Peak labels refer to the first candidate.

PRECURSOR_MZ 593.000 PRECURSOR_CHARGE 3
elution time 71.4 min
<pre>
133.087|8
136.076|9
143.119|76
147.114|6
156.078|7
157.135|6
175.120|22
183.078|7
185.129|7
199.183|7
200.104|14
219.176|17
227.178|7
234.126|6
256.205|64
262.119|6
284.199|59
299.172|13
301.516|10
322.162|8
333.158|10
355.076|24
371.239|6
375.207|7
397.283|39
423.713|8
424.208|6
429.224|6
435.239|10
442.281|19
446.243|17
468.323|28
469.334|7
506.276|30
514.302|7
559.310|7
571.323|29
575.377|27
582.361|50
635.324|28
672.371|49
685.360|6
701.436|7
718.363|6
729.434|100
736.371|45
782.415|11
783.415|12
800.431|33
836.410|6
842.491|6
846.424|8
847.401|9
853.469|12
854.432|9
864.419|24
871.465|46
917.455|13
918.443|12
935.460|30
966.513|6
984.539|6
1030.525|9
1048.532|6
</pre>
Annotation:
143.119,a1
157.135,internal LA-CO
175.120,y1
185.129,internal LA
199.183,internal LL-CO
200.104,internal AQ
227.178,internal LL
234.126,internal NF-CO
256.205,a2
262.119,internal NF
284.199,b2
299.172,internal LAN
322.162,y2
333.158,internal ANF
371.239,y3-CH4SO
375.207,internal NFL
397.283,b3
423.713,y7-H2O(2+)
424.208,y7-NH3(2+)
435.239,y3
442.281,y4-CH4SO
446.243,internal LANF
468.323,b4
506.276,y4
571.323,y5-CH4SO
582.361,b5
635.324,y5
672.371,y6-CH4SO
701.436,a6
718.363,y6-H2O
729.434,b6
736.371,y6
800.431,y7-CH4SO
846.424,y7-H2O
847.401,y7-NH3
864.419,y7
871.465,y8-CH4SO
917.455,y8-H2O
918.443,y8-NH3
935.460,y8
1030.525,y9-H2O
1048.532,y9
Top hit: (cam)-ILLANFLAQTEALM(ox)R - leaning

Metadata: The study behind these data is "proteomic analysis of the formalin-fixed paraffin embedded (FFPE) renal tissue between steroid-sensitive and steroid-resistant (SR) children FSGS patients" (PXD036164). The sample derives from Homo sapiens. Experimental condition: material: kidney biopsy, formalin-fixed paraffin-embedded; clinical group: focal segmental glomerulosclerosis (children). Digestion enzyme: trypsin. How were the spectra acquired? On Q Exactive HF, using HCD.